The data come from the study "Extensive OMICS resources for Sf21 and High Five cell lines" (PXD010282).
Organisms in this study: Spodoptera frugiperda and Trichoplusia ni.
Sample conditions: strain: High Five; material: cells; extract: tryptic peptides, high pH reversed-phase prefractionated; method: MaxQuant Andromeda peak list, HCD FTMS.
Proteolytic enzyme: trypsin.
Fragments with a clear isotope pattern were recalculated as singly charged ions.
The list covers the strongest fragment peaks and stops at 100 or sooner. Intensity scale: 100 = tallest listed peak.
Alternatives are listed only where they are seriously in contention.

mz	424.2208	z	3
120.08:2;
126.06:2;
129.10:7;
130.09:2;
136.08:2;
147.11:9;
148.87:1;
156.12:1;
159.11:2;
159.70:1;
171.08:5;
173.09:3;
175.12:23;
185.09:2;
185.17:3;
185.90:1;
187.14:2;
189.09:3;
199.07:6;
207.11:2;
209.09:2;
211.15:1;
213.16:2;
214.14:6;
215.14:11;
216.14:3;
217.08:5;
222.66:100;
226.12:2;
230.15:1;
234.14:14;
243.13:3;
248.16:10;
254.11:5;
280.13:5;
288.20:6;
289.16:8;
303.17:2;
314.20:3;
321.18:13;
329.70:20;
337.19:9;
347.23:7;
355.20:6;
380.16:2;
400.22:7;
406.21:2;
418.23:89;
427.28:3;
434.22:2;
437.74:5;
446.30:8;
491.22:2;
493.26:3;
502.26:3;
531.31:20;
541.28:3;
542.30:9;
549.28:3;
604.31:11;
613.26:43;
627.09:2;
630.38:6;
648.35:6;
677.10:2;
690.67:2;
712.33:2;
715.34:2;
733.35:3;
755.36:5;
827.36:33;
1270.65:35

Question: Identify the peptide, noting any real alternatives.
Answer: [Gln->pyro-Glu]-QRETDVDIRR (very high)

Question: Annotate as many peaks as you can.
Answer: [(175.12, "y1"), (189.09, "internal TD-CO"), (199.07, "internal TD-H2O"), (214.14, "y3-NH3 2+"), (217.08, "internal TD"), (222.66, "y3 2+"), (314.20, "y2-NH3"), (329.70, "y5 2+"), (380.16, "b3-NH3"), (427.28, "y3-NH3"), (437.74, "y7 2+"), (493.26, "y8-H2O 2+"), (502.26, "y8 2+"), (542.30, "y4-NH3"), (613.26, "b5"), (712.33, "b6"), (827.36, "b7"), (1270.65, "p")]